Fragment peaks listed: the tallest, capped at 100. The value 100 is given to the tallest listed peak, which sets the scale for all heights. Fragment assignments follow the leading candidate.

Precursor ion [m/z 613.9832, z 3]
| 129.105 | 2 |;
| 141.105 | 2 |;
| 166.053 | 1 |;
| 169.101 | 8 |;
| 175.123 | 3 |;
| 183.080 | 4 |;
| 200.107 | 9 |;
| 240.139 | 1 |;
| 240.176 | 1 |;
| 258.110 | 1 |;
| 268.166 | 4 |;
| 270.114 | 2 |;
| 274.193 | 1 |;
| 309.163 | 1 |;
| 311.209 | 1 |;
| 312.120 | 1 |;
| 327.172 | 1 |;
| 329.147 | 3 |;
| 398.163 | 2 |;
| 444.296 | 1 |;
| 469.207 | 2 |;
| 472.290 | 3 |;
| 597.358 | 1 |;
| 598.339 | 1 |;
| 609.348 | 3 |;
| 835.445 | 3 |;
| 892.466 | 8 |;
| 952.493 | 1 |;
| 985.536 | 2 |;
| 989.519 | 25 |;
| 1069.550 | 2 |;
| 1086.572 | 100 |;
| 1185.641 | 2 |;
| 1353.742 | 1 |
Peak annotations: internal QE 258.11 | internal PAV 268.17 | b3-NH3 312.12 | b3 329.15 | b5-H2O 469.21 | y4 472.29 | y5 609.35 | y7 835.45 | y8 892.47 | y9 989.52 | y10-NH3 1069.55 | y10 1086.57 | y11 1185.64 | y13 1353.74
First choice: AQESAPAVPPGPEHPVTR
Reliability: very strong, 99%
Could also be: none
Modifications: none | Calculated mass: 1838.9275 Da | Share of listed intensity explained: 78% | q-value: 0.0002

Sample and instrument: Species of origin: Streptomyces rimosus subsp. rimosus. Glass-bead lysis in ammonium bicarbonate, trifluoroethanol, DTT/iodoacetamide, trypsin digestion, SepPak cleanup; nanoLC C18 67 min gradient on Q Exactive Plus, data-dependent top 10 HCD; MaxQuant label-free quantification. The sample: material: cells. The digest was prepared with trypsin. Charge deconvolution was applied to those fragments whose charge was readable.